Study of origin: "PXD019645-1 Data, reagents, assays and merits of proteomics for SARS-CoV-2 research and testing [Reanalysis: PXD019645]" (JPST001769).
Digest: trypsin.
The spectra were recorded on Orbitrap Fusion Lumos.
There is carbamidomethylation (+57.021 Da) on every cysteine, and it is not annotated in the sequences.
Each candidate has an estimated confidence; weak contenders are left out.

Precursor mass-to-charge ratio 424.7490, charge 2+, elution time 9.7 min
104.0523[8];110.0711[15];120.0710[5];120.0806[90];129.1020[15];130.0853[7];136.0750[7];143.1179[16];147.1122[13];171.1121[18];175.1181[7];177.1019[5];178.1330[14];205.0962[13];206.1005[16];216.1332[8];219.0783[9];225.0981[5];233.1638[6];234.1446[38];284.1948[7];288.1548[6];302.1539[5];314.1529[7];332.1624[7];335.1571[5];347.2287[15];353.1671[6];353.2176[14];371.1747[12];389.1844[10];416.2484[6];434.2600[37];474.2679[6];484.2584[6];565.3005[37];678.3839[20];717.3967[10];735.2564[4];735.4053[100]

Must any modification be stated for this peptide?
None to report.

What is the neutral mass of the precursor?
First m/z − 1.00728, then × 2: 847.483 Da.

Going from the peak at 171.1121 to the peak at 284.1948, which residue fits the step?
Subtraction gives 113.0827, which matches the residue mass of leucine or isoleucine (L/I) (113.0841).

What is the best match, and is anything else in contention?
1. IGLMSLSK, near certain

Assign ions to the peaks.
y1+ = 147.1122 | y2+ = 234.1446 | y3+ = 347.2287 | y4+ = 434.2600 | y5+ = 565.3005 | y6+ = 678.3839 | y7+ = 735.4053 | b2+ = 171.1121 | b3+ = 284.1948 | y1-H2O+ = 129.1020 | y1-NH3+ = 130.0853 | y2-H2O+ = 216.1332 | y4-H2O+ = 416.2484 | y7-H2O+ = 717.3967 | b5-H2O+ = 484.2584 | a2+ = 143.1179 | internal MS = 219.0783 | internal SLS = 288.1548 | internal GLM = 302.1539 | internal LMS-H2O = 314.1529 | internal LMS = 332.1624 | internal GLMS = 389.1844 | immonium M = 104.0523